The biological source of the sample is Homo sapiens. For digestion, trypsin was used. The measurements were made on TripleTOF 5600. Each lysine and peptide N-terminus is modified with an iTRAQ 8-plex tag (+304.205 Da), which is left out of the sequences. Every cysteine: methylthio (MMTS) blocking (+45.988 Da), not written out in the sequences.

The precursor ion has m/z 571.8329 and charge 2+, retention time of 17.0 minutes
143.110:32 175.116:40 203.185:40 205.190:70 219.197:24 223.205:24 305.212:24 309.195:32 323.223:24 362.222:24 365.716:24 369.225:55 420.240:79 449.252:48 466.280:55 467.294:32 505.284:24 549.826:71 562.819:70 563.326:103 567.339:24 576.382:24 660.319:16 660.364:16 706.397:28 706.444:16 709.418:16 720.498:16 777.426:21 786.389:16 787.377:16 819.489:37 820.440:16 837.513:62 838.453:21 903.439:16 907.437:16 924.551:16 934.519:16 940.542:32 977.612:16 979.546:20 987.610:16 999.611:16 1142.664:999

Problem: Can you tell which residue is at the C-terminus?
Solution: Arginine, symbol R.

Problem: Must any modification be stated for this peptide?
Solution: No, none to report.

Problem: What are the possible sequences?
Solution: DRTPPPR (0.90)

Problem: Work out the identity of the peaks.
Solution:
y1 175.116
intact tag 305.212
y6++ 362.222
y3 369.225
b1 420.240
y4-NH3 449.252
y4 466.280
precursor-H2O++ 562.819
precursor-NH3++ 563.326
b3-NH3 660.364
y6-NH3 706.397
precursor 1142.664

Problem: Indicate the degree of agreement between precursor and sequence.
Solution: A theoretical m/z of 571.8328 puts the error at +0.2 ppm.

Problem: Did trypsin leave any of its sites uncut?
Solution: No cut occurred after R2, so the count is 1.